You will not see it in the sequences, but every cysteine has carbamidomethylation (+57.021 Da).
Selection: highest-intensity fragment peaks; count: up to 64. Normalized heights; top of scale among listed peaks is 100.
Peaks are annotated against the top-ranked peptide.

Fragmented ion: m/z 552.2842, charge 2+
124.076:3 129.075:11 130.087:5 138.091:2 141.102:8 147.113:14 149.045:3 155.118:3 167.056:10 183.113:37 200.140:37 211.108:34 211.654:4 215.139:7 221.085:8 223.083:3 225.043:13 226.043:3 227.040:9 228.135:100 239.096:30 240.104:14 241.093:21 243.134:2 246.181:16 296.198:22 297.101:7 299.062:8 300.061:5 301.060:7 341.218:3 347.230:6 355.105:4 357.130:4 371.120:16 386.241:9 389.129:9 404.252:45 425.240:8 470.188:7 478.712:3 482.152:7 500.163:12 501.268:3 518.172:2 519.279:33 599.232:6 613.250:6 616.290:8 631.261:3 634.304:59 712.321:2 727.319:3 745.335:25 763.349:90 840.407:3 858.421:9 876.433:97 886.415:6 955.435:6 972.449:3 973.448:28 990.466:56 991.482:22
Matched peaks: 130.087 y1-NH3+ | 147.113 y1+ | 200.140 a2+ | 211.108 b2-NH3+ | 215.139 IE-CO internal | 228.135 b2+ | 243.134 IE internal | 246.181 y2+ | 341.218 b3+ | 347.230 y3+ | 386.241 y4-H2O+ | 389.129 DDGT internal | 404.252 y4+ | 501.268 y5-H2O+ | 519.279 y5+ | 616.290 y6-H2O+ | 634.304 y6+ | 745.335 y7-H2O+ | 763.349 y7+ | 858.421 y8-H2O+ | 876.433 y8+ | 973.448 y9-NH3+
Possible sequences:
* INIEDDGTVK: near certain
Modified residues: none | Formula: C46H78N12O19 | Precursor mass error: +2.9 ppm | Intensity explained: 61% | Bonds covered: 8 of 9 | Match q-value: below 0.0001 | Protein: Polyribonucleotide nucleotidyltransferase (pnp, Q57A96) | Protein's organism: Brucella abortus | Neutral mass: 1102.554 Da

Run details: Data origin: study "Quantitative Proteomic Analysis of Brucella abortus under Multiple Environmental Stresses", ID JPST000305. Taxonomy: Brucella abortus. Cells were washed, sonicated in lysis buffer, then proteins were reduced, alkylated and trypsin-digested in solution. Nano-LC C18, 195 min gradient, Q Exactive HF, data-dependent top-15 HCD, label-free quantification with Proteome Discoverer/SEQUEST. The sample: strain: 104-M; material: cells. The digestion used trypsin.